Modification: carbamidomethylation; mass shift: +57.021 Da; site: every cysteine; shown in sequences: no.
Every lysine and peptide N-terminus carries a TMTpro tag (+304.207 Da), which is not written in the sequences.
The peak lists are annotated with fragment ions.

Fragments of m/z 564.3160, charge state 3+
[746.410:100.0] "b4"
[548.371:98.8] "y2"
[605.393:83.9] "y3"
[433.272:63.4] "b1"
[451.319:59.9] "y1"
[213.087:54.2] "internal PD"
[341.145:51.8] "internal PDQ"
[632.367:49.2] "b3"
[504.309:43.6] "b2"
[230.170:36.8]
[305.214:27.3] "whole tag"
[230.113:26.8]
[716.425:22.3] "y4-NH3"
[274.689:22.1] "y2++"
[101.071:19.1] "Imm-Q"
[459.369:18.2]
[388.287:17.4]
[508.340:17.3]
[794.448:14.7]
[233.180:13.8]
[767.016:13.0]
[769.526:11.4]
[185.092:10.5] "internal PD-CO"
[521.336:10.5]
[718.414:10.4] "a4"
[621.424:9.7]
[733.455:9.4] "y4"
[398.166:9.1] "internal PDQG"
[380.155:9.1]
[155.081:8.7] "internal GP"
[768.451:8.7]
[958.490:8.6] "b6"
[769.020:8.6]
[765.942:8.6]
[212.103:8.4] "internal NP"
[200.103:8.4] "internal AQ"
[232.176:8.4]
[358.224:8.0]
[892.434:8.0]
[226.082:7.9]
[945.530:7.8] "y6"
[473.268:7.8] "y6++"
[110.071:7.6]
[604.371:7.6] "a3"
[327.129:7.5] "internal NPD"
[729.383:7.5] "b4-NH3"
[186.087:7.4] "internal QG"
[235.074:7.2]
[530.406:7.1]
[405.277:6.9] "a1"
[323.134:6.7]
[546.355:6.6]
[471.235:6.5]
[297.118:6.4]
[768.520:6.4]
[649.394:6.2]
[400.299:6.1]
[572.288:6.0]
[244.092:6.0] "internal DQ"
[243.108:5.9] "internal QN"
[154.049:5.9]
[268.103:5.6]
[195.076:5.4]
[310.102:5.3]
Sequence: QAQNPDQGPK - very high
Modifications: only the fixed ones
Elemental formula: C60[13C]14H121N17[15N]4O23
Theoretical neutral mass: 1689.9295 Da
Precursor mass error: -2.0 ppm
Explained intensity: 70%
Source protein: Adaptin ear-binding coat-associated protein 2 (NECAP2, Q9NVZ3)
Protein positions: 138-147
Species: Homo sapiens
Precursor neutral mass: 1689.926 Da

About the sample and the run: Sampled organism(s): Homo sapiens. Proteolysis was carried out with trypsin. How were the spectra acquired? On Q Exactive, using HCD.